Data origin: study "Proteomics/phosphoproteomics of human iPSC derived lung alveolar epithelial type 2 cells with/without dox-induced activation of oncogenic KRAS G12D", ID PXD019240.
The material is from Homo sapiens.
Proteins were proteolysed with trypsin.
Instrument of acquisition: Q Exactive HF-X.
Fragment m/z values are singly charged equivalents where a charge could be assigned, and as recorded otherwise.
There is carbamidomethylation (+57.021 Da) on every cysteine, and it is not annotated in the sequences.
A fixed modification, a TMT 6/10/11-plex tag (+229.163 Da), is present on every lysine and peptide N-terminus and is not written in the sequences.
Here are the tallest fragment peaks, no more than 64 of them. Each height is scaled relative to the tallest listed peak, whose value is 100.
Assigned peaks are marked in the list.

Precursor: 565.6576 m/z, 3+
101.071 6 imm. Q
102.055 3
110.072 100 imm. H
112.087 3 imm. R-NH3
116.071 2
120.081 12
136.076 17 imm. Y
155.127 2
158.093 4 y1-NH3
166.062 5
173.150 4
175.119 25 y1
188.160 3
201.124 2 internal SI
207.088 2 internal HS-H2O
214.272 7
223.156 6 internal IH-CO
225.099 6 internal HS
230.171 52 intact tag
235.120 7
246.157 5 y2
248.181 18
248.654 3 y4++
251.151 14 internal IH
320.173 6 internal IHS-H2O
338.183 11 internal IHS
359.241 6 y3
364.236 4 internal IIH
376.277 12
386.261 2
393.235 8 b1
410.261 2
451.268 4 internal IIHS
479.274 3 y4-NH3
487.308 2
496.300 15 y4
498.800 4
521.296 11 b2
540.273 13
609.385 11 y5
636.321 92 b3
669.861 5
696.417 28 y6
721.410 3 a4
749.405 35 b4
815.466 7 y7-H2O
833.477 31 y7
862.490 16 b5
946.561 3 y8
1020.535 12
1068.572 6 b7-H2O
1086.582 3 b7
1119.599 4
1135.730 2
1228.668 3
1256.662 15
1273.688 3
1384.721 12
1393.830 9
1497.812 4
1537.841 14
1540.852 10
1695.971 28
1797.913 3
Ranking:
* YQDIIHSIHLAR 99%
Modifications: only the fixed ones | Calculated monoisotopic mass: 1693.9467 Da | Share of listed intensity explained: 71% | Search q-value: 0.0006 | Taxon: Homo sapiens